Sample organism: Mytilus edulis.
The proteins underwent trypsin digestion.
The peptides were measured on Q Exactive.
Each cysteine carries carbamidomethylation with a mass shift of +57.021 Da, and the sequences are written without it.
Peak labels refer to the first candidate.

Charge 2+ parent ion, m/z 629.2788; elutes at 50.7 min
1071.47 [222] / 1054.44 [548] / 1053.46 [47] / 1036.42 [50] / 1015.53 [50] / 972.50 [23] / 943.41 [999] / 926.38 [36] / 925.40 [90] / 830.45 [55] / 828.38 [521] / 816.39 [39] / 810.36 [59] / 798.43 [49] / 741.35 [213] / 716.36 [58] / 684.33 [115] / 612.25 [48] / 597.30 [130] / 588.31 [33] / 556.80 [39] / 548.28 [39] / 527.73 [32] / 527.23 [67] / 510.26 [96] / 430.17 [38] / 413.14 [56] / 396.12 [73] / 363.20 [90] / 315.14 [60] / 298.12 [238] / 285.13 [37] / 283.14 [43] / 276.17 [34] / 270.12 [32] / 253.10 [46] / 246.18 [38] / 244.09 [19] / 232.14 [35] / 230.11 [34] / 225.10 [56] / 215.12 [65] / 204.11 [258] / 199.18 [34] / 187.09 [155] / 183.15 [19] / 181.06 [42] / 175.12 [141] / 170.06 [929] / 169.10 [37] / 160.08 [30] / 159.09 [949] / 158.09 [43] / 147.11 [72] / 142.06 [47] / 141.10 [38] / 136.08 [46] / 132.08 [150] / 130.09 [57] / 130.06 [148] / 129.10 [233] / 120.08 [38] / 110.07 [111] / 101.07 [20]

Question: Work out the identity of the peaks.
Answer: {"y1": 175.12, "y2": 276.17, "y3": 363.20, "y4": 510.26, "y5": 597.30, "y6": 684.33, "y7": 741.35, "y8": 828.38, "y9": 943.41, "y10": 1071.47, "b2": 315.14, "b3": 430.17, "y1-NH3": 158.09, "y8-H2O": 810.36, "y9-H2O": 925.40, "y9-NH3": 926.38, "y10-H2O": 1053.46, "y10-NH3": 1054.44, "y10-H2O 2+": 527.23, "y10-NH3 2+": 527.73, "b2-NH3": 298.12, "b3-NH3": 413.14, "int QD": 244.09, "Q immonium": 101.07, "F immonium": 120.08, "W immonium": 159.09}

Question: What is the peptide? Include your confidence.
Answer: WQDSGSSFSTR (99%)

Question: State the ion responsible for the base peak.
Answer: m/z 943.41 is assigned as y9, that is, the last 9 residues (DSGSSFSTR), charge 1+.

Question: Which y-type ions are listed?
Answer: y1, y2, y3, y4, y5, y6, y7, y8, y9 and y10.

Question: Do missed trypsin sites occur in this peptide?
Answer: Zero.